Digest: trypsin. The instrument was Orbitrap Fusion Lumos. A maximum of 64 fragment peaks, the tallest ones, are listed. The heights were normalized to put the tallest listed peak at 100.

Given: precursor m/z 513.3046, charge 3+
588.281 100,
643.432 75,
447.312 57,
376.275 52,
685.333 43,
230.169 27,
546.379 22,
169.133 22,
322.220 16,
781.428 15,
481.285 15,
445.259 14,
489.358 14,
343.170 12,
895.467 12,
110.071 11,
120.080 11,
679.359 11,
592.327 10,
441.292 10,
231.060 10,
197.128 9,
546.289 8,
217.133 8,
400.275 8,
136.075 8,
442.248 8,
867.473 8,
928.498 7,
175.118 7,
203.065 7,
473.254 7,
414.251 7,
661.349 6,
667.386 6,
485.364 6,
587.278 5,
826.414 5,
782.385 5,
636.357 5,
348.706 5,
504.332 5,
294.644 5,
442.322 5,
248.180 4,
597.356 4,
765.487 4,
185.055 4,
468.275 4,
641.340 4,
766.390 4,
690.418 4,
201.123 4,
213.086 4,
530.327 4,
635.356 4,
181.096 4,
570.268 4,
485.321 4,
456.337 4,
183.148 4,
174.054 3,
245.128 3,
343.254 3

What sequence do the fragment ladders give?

Precursor (3+) at m/z 513.3046: neutral mass 1536.892 Da.

Take water plus a proton (19.018) as the start and read the y series from the C-terminus:
y1 376.275: +357.257 = K(+229.16)
y2 447.312: +71.037 = A
y3 546.379: +99.067 = V
y4 643.432: +97.053 = P
The last y ion falls 894.47 short of MH+, which corresponds to a gap, left open

b series read N-terminus first; origin at a proton (1.007):
b2 473.254: +472.247 = maybe D + Q, or E + N, or G + W, after taking off the terminal +229.16; order not shown
b3 588.281: +115.027 = D
b4 685.333: +97.052 = P
b5 782.385: +97.052 = P
b6 895.467: +113.082 = L/I

Together the steps give [gap 472.247]DPPLPVAK[TMT6plex], with each open stretch written as its mass. Any L could be I.

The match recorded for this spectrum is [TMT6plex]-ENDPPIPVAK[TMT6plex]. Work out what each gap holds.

The gap of 472.247 is [TMT6plex]-EN, calculated 472.248.
Total: 1536.892 Da calculated, 1536.892 Da from the precursor.

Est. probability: 99%
Interpreted peaks: 588.281 b3; 643.432 y4; 447.312 y2; 376.275 y1; 685.333 b4; 230.169 intact tag; 546.379 y3; 169.133 PV-CO internal; 322.220 y4++; 445.259 a2; 895.467 b6; 197.128 PV internal; 867.473 a6; 473.254 b2; 782.385 b5; 213.086 DP internal; 570.268 b3-H2O